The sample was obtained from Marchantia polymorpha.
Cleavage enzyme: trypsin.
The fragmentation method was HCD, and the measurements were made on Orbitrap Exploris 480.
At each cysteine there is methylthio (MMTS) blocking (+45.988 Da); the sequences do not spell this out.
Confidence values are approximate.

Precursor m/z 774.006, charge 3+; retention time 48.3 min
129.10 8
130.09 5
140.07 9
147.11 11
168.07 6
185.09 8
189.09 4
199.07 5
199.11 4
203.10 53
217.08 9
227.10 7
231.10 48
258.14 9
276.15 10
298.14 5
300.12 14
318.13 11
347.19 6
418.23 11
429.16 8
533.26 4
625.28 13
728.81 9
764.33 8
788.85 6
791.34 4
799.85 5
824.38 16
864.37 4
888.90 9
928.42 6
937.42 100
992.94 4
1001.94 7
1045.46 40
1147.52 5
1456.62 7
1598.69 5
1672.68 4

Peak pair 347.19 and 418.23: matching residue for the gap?
The separation is 71.04, consistent with alanine (A) at residue mass 71.04.

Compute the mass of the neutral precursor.
The m/z less the proton mass (1.00728), all multiplied by 3, is 2318.996 Da.

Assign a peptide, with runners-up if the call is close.
TESEPEANLSDRAEEEDAAEK
Est. probability: 99%

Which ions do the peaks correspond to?
  129.10 y1-H2O
  130.09 y1-NH3
  147.11 y1
  189.09 internal-ES-CO
  199.07 internal-ES-H2O
  199.11 internal-EP-CO
  203.10 a2
  217.08 internal-ES
  227.10 internal-EP
  231.10 b2
  258.14 y2-H2O
  276.15 y2
  298.14 internal-PEA
  300.12 b3-H2O
  318.13 b3
  347.19 y3
  418.23 y4
  429.16 b4-H2O
  533.26 y5
  788.85 y14²⁺
  791.34 y7
  824.38 y15²⁺
  888.90 y16²⁺
  928.42 y17-H2O²⁺
  937.42 y17²⁺
  992.94 y18-H2O²⁺
  1001.94 y18²⁺
  1045.46 y19²⁺
  1147.52 y10

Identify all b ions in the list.
b2 and b3.